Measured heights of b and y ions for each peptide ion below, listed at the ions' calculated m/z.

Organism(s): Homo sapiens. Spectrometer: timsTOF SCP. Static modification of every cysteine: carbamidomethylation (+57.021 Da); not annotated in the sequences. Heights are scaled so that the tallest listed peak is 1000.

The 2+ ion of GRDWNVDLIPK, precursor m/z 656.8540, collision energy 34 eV
244.166 = 402 "y2"; 329.157 = 1000 "b3"; 357.250 = 391 "y3"; 470.334 = 560 "y4";
629.279 = 190 "b5"; 728.347 = 234 "b6"; 843.374 = 495 "b7"; 956.458 = 353 "b8";
1069.542 = 332 "b9"; 1099.578 = 408 "y9"

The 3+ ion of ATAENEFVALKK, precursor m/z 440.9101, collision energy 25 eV
275.208 = 536 "y2"; 388.292 = 736 "y3"; 459.329 = 960 "y4"; 487.215 = 704 "b5";
539.301 = 624 "y9 2+"; 558.397 = 688 "y5"; 574.819 = 704 "y10 2+"; 625.343 = 520 "y11 2+";
705.466 = 560 "y6"; 763.326 = 464 "b7"; 834.508 = 1000 "y7"; 948.551 = 144 "y8"

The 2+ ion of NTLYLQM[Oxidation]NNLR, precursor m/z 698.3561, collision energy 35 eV
216.098 = 363 "b2"; 288.203 = 398 "y2"; 329.182 = 780 "b3"; 492.245 = 529 "b4";
605.329 = 290 "b5"; 663.324 = 301 "y5"; 791.383 = 1000 "y6"; 904.467 = 309 "y7";
1067.530 = 521 "y8"; 1180.614 = 158 "y9"